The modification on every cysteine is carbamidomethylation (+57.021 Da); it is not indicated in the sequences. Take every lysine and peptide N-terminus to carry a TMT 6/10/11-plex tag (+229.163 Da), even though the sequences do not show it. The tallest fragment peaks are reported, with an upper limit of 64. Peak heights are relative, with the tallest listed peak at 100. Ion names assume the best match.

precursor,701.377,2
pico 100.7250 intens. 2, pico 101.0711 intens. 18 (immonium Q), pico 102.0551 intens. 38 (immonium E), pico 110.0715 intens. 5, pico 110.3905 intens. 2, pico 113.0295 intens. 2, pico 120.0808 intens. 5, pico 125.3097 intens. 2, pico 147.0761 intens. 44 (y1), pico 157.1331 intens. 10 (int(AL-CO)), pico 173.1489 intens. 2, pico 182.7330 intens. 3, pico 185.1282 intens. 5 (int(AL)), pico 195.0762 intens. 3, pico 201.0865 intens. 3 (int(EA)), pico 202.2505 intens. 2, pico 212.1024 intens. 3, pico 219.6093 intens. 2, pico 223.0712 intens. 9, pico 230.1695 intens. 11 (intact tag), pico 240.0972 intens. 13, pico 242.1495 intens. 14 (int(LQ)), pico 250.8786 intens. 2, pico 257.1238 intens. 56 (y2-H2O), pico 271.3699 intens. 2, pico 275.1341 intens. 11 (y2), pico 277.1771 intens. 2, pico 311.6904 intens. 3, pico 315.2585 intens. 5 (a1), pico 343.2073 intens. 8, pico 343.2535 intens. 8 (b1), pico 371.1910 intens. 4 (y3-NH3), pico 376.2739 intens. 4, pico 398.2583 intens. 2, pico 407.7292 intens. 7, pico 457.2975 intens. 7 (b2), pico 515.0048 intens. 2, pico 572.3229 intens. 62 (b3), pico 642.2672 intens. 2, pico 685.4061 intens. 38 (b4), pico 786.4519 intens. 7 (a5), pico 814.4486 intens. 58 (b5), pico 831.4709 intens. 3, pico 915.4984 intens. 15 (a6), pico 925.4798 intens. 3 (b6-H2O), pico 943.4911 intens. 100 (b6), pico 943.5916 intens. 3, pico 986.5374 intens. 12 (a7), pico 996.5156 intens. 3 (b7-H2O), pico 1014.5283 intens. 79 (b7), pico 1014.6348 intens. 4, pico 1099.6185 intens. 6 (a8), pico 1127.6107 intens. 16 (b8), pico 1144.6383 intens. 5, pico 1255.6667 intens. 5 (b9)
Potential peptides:
* LNDLEEALQQ, 99%
Bond coverage: 9 of 9
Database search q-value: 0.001
Cleavage: one end was not made by the enzyme
Residues the ladder does not order: none

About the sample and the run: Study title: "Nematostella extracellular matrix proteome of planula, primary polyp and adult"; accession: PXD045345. The sample is from Nematostella vectensis. Sample conditions: material: decellularized mesoglea (extracellular matrix). Proteolysis was carried out with trypsin. These spectra were measured on Q Exactive.